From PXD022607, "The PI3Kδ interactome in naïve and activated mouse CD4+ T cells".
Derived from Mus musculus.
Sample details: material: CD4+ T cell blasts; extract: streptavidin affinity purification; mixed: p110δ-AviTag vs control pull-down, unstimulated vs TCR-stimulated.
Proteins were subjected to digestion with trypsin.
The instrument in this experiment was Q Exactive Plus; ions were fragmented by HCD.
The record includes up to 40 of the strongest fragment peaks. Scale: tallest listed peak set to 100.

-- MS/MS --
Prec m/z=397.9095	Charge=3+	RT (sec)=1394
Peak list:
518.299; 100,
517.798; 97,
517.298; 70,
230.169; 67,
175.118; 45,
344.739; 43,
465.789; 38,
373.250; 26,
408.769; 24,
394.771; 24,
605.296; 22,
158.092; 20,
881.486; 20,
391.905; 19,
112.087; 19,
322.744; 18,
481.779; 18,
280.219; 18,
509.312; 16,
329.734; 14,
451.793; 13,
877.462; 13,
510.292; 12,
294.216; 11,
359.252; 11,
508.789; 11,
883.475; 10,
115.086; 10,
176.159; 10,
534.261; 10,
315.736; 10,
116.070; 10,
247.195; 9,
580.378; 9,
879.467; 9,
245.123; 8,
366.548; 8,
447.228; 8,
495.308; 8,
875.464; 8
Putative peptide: (+229.16)-K(+229.16)ASANSR, probability 99%
Formula: C44[13C]8H92N14[15N]2O15 | Precursor mass error: -5.9 ppm | Bonds covered: 6 of 6 | Source protein: SWI/SNF complex subunit SMARCC1 (Smarcc1, P97496) | Species: Mus musculus | Precursor neutral mass: 1190.707 Da
Peak identities: y1 +R (175.12); y4 +ANS (447.23); y5 +S (534.26); y6 +A (605.30); b1^2 +(+229.16)-K(+229.16) (294.22); b2^2 +A (329.73); b3^2 +S (373.25); b4^2 +A (408.77); b5^2 +N (465.79); y1-17 (158.09); y2-17 (245.12); precursor-18^3 (391.91); immonium R-17 (112.09); cleaved tag (230.17)